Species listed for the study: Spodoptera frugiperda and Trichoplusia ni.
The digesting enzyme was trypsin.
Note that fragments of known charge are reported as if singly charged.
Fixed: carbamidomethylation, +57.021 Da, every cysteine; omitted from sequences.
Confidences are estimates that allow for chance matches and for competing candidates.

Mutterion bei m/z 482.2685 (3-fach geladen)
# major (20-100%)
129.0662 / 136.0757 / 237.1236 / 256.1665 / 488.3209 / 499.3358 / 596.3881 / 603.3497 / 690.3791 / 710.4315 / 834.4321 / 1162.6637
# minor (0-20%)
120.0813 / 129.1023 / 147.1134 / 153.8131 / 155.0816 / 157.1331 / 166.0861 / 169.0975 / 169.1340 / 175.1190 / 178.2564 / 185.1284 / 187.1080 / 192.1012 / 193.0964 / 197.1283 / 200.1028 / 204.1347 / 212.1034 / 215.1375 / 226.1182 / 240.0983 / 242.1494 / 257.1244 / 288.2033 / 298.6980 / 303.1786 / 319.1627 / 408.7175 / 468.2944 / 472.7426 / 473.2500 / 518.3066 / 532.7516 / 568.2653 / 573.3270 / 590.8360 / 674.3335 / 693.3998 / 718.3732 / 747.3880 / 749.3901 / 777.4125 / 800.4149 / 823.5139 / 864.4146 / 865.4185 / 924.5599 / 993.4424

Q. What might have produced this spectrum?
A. TYQQTINPPVRK (confidence 99%)

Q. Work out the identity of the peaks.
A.
ion	m/z
y1	147.11
y4	499.34
y5	596.39
y5 2+	298.70
y6	710.43
y7	823.51
y8	924.56
y1-H2O	129.10
y6-NH3	693.40
y9-NH3 2+	518.31
y10-H2O	1162.66
a2	237.12
immonium Y	136.08

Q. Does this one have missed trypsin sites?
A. Cleavage did not occur after R11; the total is 1.

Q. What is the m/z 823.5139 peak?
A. It is y7 at m/z 823.5139: the last 7 residues (INPPVRK), charge 1+.

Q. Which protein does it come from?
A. gamma-glutamylcyclotransferase (LOC113501843, A0A7E5WEU5, Trichoplusia ni), residues 128 to 139.